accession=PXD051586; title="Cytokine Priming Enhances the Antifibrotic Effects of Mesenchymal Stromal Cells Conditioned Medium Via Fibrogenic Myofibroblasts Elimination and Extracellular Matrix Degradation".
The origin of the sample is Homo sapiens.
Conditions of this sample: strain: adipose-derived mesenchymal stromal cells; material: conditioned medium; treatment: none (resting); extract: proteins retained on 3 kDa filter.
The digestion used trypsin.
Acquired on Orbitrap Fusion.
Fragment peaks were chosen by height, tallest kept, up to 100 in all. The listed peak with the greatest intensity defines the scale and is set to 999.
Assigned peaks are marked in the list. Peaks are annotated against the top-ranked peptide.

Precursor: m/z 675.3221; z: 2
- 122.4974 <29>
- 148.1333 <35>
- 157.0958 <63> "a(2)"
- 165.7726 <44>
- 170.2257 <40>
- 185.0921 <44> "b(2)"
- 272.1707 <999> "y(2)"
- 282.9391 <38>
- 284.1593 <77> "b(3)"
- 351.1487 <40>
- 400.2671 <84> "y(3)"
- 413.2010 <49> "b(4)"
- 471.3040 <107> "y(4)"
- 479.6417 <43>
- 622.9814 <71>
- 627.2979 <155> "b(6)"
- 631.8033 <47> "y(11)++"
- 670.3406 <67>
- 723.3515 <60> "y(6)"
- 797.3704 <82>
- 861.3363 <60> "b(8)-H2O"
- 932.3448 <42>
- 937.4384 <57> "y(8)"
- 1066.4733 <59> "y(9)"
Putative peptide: SPVEDVC(+47.98)TAKPR
Probability correct: 85%
Mods: trioxidation on C7
Molecular formula: C54H92N16O22S
Error: +0.3 ppm
Explained intensity: 78%
Backbone bonds with an ion: 8 of 11
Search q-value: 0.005
Source protein: Antithrombin-III (SERPINC1, P41361)
Species: Bos taurus
Measured neutral mass: 1348.630 Da